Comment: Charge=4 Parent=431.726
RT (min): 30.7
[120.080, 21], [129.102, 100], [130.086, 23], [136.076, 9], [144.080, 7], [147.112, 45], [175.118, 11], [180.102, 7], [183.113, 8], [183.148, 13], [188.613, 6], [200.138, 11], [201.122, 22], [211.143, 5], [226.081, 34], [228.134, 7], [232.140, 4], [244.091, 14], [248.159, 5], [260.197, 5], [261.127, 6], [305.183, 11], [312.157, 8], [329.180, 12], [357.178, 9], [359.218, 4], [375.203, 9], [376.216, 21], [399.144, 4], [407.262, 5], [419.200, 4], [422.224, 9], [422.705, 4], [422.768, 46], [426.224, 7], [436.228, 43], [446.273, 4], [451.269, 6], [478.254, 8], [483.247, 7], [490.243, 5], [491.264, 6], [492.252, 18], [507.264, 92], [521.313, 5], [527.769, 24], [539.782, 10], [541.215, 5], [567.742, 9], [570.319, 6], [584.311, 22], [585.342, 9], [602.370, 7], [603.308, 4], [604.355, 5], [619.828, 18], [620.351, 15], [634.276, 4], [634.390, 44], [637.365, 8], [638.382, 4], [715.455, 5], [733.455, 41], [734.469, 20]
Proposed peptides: {"LM(+15.99)ASQVLNHEYFKK": "highly likely"}
Chemical formula: C78H122N20O22S
Calculated mass: 1722.8763 Da
Intensity explained: 25%
Source protein: Protein kinase domain-containing protein (CELE_F52B5.2, Q20643)
Location: 281-294
Organism: Caenorhabditis elegans
Measured neutral mass: 1722.875 Da
Peak labels: [(147.112, "y1"), (585.342, "y4"), (426.224, "y6^2"), (483.247, "y7^2"), (539.782, "y8^2"), (261.127, "b2"), (419.200, "b4"), (129.102, "y1-H2O"), (130.086, "y1-NH3"), (120.080, "immonium F"), (136.076, "immonium Y")]

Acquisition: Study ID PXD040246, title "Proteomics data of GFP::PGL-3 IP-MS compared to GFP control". Sample from Caenorhabditis elegans. Enzyme: trypsin. The fragmentation method was HCD, and the measurements were made on Orbitrap Exploris 480.